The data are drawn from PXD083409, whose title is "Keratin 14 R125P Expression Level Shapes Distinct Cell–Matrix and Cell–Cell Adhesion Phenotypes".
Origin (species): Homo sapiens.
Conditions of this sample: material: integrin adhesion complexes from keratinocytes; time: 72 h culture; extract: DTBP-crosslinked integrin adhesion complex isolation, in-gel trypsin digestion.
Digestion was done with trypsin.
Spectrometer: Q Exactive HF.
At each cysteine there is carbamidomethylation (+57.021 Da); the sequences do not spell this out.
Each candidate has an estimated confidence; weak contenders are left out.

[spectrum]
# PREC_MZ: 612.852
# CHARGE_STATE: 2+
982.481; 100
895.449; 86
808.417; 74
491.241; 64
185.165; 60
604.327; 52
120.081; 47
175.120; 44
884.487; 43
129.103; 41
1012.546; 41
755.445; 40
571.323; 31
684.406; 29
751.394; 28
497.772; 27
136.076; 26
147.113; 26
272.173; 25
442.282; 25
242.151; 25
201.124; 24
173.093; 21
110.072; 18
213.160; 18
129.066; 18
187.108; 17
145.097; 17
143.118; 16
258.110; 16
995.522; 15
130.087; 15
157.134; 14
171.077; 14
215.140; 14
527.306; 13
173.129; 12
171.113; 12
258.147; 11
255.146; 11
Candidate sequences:
  LVQEALEAVPR (confidence 99%)
Modified residues: none
Calculated monoisotopic mass: 1223.6874 Da
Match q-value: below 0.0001
Organism: Homo sapiens
Neutral mass: 1223.689 Da
Labelled peaks:
175.120 → y1
185.165 → a2
213.160 → b2
255.146 → y2-NH3
272.173 → y2
442.282 → y4
497.772 → y9-H2O²⁺
571.323 → y5
684.406 → y6
755.445 → y7
884.487 → y8
995.522 → y9-NH3
1012.546 → y9